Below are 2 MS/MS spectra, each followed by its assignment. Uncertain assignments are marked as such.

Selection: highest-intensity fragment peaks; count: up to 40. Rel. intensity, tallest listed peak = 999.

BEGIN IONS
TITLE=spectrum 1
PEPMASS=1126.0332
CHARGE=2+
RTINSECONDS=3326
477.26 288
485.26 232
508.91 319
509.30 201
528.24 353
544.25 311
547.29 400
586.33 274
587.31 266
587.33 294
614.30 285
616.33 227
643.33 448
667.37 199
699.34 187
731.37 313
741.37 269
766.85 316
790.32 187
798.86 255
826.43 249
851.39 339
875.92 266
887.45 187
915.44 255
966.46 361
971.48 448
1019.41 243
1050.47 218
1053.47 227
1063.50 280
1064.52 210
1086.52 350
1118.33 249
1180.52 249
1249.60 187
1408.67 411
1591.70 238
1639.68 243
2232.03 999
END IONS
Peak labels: none
Interpretation: not identified
Measured neutral mass: 2250.052 Da

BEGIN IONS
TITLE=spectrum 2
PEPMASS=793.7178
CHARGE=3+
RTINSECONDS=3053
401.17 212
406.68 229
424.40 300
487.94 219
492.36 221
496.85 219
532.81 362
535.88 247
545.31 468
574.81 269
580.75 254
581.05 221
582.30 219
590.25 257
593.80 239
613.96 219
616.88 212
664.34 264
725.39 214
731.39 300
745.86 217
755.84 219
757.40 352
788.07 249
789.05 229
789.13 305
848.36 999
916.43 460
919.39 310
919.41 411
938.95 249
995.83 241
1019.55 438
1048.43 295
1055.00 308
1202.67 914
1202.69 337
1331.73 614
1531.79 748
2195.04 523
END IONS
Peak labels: 545.31: b10++; 757.40: b14-H2O++; 848.36: y7; 916.43: y16++; 919.39: y8; 1048.43: y9; 1202.67: b11; 1331.73: b12; 1531.79: b14; 2195.04: y19
Interpretation: LASYLDKVQALEEANN[Deamidated]DLEN[Deamidated]K - 0.25; or LASYLDKVQALEEAN[Deamidated]N[Deamidated]DLENK - 0.20; or LASYLDKVQALEEAN[Deamidated]NDLEN[Deamidated]K - 0.15
Measured neutral mass: 2378.132 Da

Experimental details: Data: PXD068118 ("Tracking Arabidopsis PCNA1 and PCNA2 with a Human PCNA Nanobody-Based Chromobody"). The sample derives from Arabidopsis thaliana. Buds cross-linked with formaldehyde, nuclear extract sonicated, RFP-Trap magnetic agarose immunoprecipitation, Laemmli elution, methanol precipitation, DTT/iodoacetamide, trypsin digestion; nanoElute 2 with Aurora 25 cm C18 column, 70-min gradient, timsTOF Pro 2 DDA. Conditions of this sample: material: flower buds; genotype: pPCNA1-PCNA1-TagRFP expressing; treatment: pull-down with RFP-Trap; extract: formaldehyde cross-linked RFP-Trap immunoprecipitate. Digest: trypsin. Instrument used: timsTOF Pro 2.